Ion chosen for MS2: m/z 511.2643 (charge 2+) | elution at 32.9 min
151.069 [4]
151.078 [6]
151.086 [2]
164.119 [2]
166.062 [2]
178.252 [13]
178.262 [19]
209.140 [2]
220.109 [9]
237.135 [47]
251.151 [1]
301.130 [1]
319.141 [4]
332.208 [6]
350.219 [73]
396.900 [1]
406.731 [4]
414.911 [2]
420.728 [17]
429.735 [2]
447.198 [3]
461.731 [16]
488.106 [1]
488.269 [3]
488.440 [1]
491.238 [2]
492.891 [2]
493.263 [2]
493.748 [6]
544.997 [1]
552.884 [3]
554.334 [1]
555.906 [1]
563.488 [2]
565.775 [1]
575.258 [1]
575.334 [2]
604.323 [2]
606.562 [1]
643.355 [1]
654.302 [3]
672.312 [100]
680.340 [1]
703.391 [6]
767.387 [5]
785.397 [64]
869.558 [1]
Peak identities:
- 319.141: y2 +HY
- 447.198: y4 +GA
- 575.258: y5 +Q
- 672.312: y6 +P
- 785.397: y7 +L
- 461.731: y8(2+) +H
- 237.135: b2 +VH
- 350.219: b3 +L
- 575.334: b5 +PQ
- 703.391: b7 +GA
- 420.728: b8(2+) +H
- 301.130: y2-18
- 332.208: b3-18
- 209.140: a2
- 251.151: internal HL
- 491.238: internal PQGAH
Match: VHLPQGAHY
Probability: 99%
Formula: C47H68N14O12; Monoisotopic mass: 1020.5141 Da; Mass error: -0.1 ppm; Matched intensity: 76%; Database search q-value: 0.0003; From protein: Integrin alpha-IIb (ITGA2B, P08514); Organism: Homo sapiens

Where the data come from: Derived from Homo sapiens. Immunopeptidomics atlas of medulloblastoma: HLA class I and class II peptides were immunoprecipitated from tumors of patients and sequenced by LC-MS/MS to find tumor-associated antigens, compared against a benign immunopeptidome database and integrated with transcriptomic and epigenetic data. Each tumor gives HLA class I and, for some, class II eluates, often with repeated injections. Sample conditions: material: brain tumor tissue; clinical group: medulloblastoma; extract: HLA class I immunoprecipitation (W6/32). A protease was not used on the sample before the peptides were measured. Tandem mass spectra were obtained on Orbitrap Fusion Lumos by means of CID fragmentation.